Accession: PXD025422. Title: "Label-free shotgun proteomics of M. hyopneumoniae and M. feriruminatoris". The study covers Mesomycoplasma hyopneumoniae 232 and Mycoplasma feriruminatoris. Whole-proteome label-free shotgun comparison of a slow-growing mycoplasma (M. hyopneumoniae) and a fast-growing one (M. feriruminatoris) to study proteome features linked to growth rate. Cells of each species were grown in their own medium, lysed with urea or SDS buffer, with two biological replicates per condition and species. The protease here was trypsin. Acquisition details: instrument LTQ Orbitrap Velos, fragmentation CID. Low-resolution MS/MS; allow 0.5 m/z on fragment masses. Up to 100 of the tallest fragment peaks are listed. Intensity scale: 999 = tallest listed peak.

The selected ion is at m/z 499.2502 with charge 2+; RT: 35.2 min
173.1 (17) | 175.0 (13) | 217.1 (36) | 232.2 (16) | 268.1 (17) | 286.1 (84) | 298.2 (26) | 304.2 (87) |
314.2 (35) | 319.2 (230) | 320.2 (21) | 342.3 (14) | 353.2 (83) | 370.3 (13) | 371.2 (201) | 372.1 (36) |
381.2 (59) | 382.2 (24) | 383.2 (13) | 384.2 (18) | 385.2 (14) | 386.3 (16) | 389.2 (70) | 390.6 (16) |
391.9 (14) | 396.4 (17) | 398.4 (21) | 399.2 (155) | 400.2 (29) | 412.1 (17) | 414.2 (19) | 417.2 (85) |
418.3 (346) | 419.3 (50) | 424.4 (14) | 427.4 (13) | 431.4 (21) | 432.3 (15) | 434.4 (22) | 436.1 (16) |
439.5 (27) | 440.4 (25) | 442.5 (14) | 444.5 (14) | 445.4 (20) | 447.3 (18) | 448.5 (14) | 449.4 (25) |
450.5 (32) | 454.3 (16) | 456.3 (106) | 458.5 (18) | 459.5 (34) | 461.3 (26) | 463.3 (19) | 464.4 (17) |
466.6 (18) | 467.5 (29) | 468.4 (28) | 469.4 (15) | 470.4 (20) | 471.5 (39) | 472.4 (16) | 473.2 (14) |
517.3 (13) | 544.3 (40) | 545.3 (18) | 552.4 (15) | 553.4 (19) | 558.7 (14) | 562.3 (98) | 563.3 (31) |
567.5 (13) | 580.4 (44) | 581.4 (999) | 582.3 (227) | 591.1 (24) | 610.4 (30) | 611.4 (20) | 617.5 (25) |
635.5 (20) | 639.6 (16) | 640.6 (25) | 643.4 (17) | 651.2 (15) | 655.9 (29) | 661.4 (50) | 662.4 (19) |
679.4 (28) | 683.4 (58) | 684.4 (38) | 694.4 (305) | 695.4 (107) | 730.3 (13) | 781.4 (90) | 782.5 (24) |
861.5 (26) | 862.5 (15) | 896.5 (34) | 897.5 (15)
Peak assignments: 217.1 [b(2)], 286.1 [b(3)-H2O], 304.2 [b(3)], 319.2 [y(3)], 389.2 [a(4)], 399.2 [b(4)-H2O], 417.2 [b(4)], 418.3 [y(4)], 419.3 [y(4) 13C], 562.3 [b(5)-H2O], 580.4 [b(5)], 581.4 [y(5)], 582.3 [y(5) 13C], 661.4 [b(6)-H2O], 679.4 [b(6)], 694.4 [y(6)], 695.4 [y(6) 13C], 781.4 [y(7)], 782.5 [y(7) 13C], 896.5 [y(8)], 897.5 [y(8) 13C]
Proposed sequence: TN(deam)SIYVSGR
ID confidence: 0.98
Could also be: none found
Modifications: deamidation on N2
Chemical formula: C42H68N12O16
Calculated mass: 996.4876 Da
Mass error: -1.8 ppm
Share of listed intensity explained: 61%
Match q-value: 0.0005
Species: Mesomycoplasma hyopneumoniae
Neutral mass: 996.486 Da